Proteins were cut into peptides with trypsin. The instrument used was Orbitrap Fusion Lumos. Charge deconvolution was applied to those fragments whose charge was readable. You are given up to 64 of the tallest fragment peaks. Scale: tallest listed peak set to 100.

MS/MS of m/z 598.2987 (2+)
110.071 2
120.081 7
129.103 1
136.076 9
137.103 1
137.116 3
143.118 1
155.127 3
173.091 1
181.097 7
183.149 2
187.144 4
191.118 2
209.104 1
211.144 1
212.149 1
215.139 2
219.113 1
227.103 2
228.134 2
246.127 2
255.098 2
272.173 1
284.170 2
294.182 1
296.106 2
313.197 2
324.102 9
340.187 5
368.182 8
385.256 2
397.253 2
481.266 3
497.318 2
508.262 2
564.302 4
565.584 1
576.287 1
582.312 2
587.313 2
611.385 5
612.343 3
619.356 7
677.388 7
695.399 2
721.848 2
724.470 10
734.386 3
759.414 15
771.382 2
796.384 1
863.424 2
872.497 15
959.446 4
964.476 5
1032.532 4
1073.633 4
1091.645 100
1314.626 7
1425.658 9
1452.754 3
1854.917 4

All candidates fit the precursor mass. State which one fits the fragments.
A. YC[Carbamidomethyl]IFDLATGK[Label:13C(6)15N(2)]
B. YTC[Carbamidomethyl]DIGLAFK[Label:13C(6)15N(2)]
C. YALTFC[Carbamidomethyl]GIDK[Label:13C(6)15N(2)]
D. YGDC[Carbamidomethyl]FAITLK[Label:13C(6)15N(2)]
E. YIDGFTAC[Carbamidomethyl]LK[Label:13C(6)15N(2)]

The answer is YC[Carbamidomethyl]IFDLATGK[Label:13C(6)15N(2)], option A.

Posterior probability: 99%
Assigned peaks:
  759.414 y7
  872.497 y8
  136.076 imm Y
  324.102 b2
  120.081 imm F
  1032.532 y9
  137.116 y1-18
  612.343 y6
  155.127 y1
  296.106 a2
  497.318 y5
  313.197 y3
  212.149 y2